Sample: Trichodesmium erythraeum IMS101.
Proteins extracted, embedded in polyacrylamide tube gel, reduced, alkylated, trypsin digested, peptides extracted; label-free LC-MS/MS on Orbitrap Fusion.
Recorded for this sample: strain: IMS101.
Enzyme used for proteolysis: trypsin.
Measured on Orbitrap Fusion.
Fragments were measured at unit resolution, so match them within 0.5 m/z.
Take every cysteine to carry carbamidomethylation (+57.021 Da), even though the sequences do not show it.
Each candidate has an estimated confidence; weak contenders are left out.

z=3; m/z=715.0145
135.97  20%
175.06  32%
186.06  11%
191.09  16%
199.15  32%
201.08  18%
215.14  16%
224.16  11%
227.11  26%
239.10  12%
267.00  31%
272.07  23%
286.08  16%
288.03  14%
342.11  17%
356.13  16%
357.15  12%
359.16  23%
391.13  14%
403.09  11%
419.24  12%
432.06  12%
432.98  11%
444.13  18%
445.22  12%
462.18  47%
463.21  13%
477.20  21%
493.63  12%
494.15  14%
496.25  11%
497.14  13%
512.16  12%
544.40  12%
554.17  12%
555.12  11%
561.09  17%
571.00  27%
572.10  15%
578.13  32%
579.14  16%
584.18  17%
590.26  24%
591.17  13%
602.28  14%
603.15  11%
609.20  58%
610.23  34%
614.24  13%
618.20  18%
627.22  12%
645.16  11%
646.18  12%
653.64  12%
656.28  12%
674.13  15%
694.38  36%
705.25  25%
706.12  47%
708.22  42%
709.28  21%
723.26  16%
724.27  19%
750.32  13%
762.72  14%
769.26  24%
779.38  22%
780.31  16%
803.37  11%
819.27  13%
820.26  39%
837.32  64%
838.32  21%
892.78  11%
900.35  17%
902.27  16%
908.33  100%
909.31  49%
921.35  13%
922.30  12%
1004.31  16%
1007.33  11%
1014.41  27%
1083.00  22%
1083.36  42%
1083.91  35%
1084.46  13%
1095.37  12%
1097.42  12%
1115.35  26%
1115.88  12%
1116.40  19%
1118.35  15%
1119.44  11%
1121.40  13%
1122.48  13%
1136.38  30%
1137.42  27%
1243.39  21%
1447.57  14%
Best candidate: HEPLLDDTTNVAEVFASER (almost certain)
PTMs: none | Molecular formula: C92H143N25O34 | Calculated monoisotopic mass: 2142.0229 Da | Explained intensity: 37% | Organism: Trichodesmium erythraeum | Measured neutral mass: 2142.022 Da | Residues whose order the peaks leave open: H1-E2, P3-L4, S17-E18
Peak identities: y1 (175.06); b4^2 or a2 (239.10); b2 (267.00); y2-H2O (286.08); y3 (391.13); y7^2 (419.24); y4-H2O (444.13); y4 (462.18); y4 iso1 (463.21); b4 (477.20); b9^2 (512.16); b5 (590.26); y5 (609.20); b11^2 (618.20); b6 (705.25); y6 (708.22); y6 iso1 (709.28); y7-H2O (819.27); b7 (820.26); y7 (837.32); y7 iso1 (838.32); y8 (908.33); y8 iso1 (909.31); b8 (921.35); y9 (1007.33); y10 (1121.40); b10 (1136.38)